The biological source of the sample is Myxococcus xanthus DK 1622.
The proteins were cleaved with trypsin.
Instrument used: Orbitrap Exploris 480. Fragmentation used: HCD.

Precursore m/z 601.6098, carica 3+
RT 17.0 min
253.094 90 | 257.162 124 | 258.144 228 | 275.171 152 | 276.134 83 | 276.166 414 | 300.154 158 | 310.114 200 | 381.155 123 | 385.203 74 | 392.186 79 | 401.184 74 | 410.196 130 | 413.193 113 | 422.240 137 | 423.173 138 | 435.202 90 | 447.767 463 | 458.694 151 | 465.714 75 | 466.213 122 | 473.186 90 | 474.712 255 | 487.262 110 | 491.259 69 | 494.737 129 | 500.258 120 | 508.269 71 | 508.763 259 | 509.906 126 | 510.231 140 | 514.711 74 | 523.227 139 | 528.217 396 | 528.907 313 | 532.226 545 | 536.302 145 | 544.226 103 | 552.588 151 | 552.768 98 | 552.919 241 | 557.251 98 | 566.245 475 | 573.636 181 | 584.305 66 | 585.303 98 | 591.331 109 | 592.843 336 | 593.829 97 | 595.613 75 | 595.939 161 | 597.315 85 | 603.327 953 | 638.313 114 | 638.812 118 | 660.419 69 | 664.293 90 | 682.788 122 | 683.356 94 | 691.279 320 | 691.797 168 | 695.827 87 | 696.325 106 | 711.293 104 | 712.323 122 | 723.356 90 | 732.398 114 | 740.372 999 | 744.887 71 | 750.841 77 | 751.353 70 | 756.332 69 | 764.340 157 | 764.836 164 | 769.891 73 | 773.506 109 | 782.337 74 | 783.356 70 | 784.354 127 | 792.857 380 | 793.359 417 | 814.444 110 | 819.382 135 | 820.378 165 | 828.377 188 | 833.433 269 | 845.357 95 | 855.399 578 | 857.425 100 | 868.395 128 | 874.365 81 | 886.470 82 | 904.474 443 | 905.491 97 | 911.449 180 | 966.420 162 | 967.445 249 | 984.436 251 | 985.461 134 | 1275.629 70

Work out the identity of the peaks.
{"y2-H2O": 257.162, "y2-NH3": 258.144, "y2": 275.171, "b3": 276.134, "int GHD": 310.114, "b7-H2O++": 401.184, "b7++": 410.196, "b4": 413.193, "y3": 422.240, "b8-H2O++": 465.714, "b8++": 474.712, "b9-H2O++": 523.227, "b5": 528.217, "y13+++": 528.907, "b9++": 532.226, "y14+++": 552.588, "y14+++ isotope": 552.919, "precursor-H2O+++": 595.613, "precursor-NH3+++": 595.939, "y10++": 638.313, "y10++ isotope": 638.812, "b12-NH3++": 682.788, "y5": 683.356, "b6": 691.279, "y11++": 695.827, "y11++ isotope": 696.325, "y6-NH3": 723.356, "y6": 740.372, "y12++": 764.340, "b13++": 764.836, "y13-NH3++": 784.354, "y13++": 792.857, "y13++ isotope": 793.359, "b7": 819.382, "y14++": 828.377, "y7": 855.399, "y8-H2O": 966.420, "y8": 984.436}

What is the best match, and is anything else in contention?
FAGHDYKEN[Deamidated]GFNFQK [99%]